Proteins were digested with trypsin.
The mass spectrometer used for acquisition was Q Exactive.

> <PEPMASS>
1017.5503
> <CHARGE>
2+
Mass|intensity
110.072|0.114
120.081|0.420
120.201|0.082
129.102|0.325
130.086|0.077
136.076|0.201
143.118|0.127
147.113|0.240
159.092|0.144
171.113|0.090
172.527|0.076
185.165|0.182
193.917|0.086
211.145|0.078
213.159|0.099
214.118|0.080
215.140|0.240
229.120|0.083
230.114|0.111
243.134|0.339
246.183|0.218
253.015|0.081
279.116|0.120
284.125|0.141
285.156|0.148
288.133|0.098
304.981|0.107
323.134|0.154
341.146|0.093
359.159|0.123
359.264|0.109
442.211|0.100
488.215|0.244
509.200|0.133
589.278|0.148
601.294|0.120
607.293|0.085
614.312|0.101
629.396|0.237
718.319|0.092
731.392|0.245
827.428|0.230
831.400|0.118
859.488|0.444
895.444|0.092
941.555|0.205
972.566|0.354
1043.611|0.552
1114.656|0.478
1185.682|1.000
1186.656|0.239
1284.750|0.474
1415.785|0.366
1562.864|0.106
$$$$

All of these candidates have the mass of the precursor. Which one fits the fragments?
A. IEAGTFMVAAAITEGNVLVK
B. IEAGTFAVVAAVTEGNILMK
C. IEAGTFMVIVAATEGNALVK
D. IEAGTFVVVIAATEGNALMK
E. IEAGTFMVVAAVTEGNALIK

A fits best.

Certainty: firm
Fragment ions: y1 = 147.113 | y2 = 246.183 | y3 = 359.264 | y6 = 629.396 | y8 = 859.488 | y9 = 972.566 | y10 = 1043.611 | y11 = 1114.656 | y12 = 1185.682 | y13 = 1284.750 | y14 = 1415.785 | y15 = 1562.864 | b2 = 243.134 | y1-H2O = 129.102 | y1-NH3 = 130.086 | b6-H2O = 601.294 | b8-H2O = 831.400 | a2 = 215.140 | int VA-CO = 143.118 | int VA = 171.113 | int VL-CO = 185.165 | int VL = 213.159 | int NV = 214.118 | int AGT = 230.114 | int FM = 279.116 | int EAGT = 359.159 | imm. F = 120.081